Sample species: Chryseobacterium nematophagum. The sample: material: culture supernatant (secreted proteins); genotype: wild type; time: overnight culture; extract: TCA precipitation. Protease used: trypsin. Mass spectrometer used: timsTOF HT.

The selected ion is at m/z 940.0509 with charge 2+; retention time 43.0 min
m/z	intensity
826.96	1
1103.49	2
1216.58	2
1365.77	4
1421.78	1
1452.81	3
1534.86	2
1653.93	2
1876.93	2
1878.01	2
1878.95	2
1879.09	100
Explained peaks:
1365.77: y12
1452.81: y13 +S
826.96: y15(2+) +SI
1421.78: b13
1534.86: b14 +L
1879.09: p
Hits:
- LLSISPNPIKNDELVVK (0.90)
PTMs: none | Theoretical neutral mass: 1878.0826 Da | Error: +2.5 ppm | Backbone bonds with an ion: 5 of 16